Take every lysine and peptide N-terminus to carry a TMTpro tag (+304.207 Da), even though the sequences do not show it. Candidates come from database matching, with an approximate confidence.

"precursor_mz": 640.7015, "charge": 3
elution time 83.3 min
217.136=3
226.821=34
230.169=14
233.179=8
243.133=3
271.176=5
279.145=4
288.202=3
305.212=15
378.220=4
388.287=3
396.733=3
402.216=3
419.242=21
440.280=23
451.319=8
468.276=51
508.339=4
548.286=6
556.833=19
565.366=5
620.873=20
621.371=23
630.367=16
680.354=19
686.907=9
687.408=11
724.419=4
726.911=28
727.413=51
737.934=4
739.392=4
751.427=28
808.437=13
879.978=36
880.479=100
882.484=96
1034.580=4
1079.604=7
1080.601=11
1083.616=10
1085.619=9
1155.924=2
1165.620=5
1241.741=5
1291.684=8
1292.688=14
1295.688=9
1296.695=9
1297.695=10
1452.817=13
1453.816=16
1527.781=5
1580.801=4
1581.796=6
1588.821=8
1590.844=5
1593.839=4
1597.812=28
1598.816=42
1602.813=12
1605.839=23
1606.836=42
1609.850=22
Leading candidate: YPDKFLEMIR, near certain
Mass error: -0.5 ppm; Bonds covered: 7 of 9; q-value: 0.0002; From protein: Uncharacterized protein (Bd2092, Q6MLC1); Position in protein: 235-244; Species: Bdellovibrio bacteriovorus; Observed mass: 1919.083 Da
Fragment ions: 271.18: y2-NH3; 288.20: y2; 305.21: whole tag; 402.22: y3-NH3; 419.24: y3; 440.28: a1; 468.28: b1; 548.29: y4; 556.83: b4 2+; 620.87: y7 2+; 621.37: y7 2+ isotope; 630.37: b5 2+; 680.35: b3; 686.91: b6 2+; 687.41: b6 2+ isotope; 726.91: y9 2+; 751.43: b7 2+; 808.44: y6; 1034.58: internal-PDKFLE; 1452.82: y9; 1453.82: y9 isotope

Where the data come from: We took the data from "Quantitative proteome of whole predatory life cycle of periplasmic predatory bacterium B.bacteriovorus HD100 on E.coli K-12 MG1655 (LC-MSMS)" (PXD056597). The sample derives from Bdellovibrio bacteriovorus HD100. Conditions of this sample: strain: HD100 and K-12 MG1655; material: cell pellet; genotype: wild type; medium: Ca/HEPES buffer. Cleavage enzyme: trypsin. Tandem mass spectra were obtained on Orbitrap Fusion Lumos.